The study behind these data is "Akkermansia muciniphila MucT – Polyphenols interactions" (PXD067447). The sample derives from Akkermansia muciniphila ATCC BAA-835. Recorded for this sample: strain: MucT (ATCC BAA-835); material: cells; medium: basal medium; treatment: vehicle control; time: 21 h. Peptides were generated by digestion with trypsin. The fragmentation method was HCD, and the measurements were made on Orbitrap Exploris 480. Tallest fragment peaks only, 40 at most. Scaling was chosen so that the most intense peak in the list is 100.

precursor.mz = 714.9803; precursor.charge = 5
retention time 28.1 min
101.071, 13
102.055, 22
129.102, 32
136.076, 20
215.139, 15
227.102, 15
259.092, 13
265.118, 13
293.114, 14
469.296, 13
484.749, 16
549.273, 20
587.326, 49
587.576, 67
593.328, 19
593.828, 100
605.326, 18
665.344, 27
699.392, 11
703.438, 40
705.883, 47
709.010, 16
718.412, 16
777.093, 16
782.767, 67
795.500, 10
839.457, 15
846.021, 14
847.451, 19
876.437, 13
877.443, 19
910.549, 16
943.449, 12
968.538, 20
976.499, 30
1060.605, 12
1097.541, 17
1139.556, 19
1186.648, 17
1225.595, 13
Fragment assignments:
ion	m/z
y7	699.39
y14 2+	703.44
y14 3+	469.30
y16 2+	795.50
y17 2+	846.02
y18 2+	910.55
y21 2+	1060.61
y23 3+	782.77
b11	1225.60
y1-H2O	129.10
a2	101.07
Imm-E	102.06
Candidate: GAPLKEELEEEPENGEETALPIKVAVVGRPNAGK
Confidence: 60%
Also possible: other - 40%